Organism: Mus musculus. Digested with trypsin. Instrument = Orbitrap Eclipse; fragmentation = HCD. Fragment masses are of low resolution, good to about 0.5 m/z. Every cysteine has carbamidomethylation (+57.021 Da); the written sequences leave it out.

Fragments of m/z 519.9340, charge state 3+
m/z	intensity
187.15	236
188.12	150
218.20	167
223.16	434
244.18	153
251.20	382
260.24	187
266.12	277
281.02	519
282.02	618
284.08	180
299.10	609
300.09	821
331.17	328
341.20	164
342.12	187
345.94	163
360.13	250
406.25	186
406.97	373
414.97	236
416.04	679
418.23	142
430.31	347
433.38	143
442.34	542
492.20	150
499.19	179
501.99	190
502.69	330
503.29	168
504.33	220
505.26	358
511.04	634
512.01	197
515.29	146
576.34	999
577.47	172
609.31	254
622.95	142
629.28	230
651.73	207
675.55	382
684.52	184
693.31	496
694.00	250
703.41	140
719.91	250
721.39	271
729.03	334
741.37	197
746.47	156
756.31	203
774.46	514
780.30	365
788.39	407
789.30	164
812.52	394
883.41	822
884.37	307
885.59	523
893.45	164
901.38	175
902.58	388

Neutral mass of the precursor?
Computed: 1556.780 Da. Method: (m/z − 1.00728) × 3.

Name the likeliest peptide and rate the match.
TAERPGEAAVASSPSK (near certain, 99%)

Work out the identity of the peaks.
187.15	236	?
188.12	150	?
218.20	167	?
223.16	434	?
244.18	153	?
251.20	382	?
260.24	187	?
266.12	277	?
281.02	519	?
282.02	618	?
284.08	180	?
299.10	609	?
300.09	821	?
331.17	328	y3
341.20	164	?
342.12	187	?
345.94	163	?
360.13	250	?
406.25	186	?
406.97	373	b8(2+)
414.97	236	?
416.04	679	?
418.23	142	y4
430.31	347	?
433.38	143	b9-H2O(2+)
442.34	542	b9(2+)
492.20	150	?
499.19	179	?
501.99	190	?
502.69	330	y11(2+)
503.29	168	?
504.33	220	?
505.26	358	y5
511.04	634	?
512.01	197	?
515.29	146	?
576.34	999	y6
577.47	172	y6+i
609.31	254	?
622.95	142	?
629.28	230	?
651.73	207	?
675.55	382	y7
684.52	184	y14-H2O(2+)
693.31	496	y14(2+)
694.00	250	?
703.41	140	?
719.91	250	?
721.39	271	?
729.03	334	y15(2+)
741.37	197	b7
746.47	156	y8
756.31	203	?
774.46	514	?
780.30	365	?
788.39	407	?
789.30	164	?
812.52	394	b8
883.41	822	b9
884.37	307	b9+i
885.59	523	?
893.45	164	?
901.38	175	?
902.58	388	?

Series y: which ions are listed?
y3, y4, y5, y6, y7, y8, y11, y14 and y15.